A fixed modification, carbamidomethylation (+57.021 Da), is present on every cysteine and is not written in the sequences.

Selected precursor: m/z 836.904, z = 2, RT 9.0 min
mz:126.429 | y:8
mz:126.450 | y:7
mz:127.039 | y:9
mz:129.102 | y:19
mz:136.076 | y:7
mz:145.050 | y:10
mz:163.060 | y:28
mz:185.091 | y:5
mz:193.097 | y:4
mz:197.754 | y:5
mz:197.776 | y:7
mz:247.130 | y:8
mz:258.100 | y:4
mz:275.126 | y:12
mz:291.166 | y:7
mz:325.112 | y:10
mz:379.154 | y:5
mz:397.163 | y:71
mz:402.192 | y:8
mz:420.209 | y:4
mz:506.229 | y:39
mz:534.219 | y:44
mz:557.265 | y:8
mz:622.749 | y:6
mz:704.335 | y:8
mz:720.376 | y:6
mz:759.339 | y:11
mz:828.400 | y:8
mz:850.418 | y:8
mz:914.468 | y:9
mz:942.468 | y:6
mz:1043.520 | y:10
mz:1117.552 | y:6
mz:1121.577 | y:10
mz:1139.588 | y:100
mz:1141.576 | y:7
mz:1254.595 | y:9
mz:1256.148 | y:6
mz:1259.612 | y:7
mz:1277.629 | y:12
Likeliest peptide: CVHHPGAPIFHEGSK
Match confidence: 0.99
Modifications: only the fixed ones
Chemical formula: C74H109N23O20S
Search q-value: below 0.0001
Source protein: Diploid state maintenance protein chpA (SMACR_02818, A0A8S8ZYZ9)
Protein positions: 150-164
Organism: Sordaria macrospora
Neutral mass: 1671.793 Da
Matched peaks: 129.102 y(1)-H2O+; 247.130 internal-HH-CO; 275.126 internal-HH; 291.166 y(3)+; 379.154 b(3)-H2O+; 397.163 b(3)+; 402.192 y(4)-H2O+; 420.209 y(4)+; 506.229 a(4)+; 534.219 b(4)+; 557.265 y(5)+; 704.335 y(6)+; 759.339 b(7)+; 828.400 precursor-NH3++; 914.468 y(8)+; 1121.577 y(11)-H2O+; 1139.588 y(11)+; 1259.612 y(12)-NH3+

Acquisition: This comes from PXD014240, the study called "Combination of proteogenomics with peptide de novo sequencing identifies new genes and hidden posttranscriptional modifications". In terms of species, the sample is from Sordaria macrospora. Sample conditions: strain: R19027 (wild type); genotype: wild type; genome: PRJNA391581; material: mycelium; time: 7 days; medium: BMM liquid medium; method: trypsin digestion, pH 8. Proteins were digested with trypsin.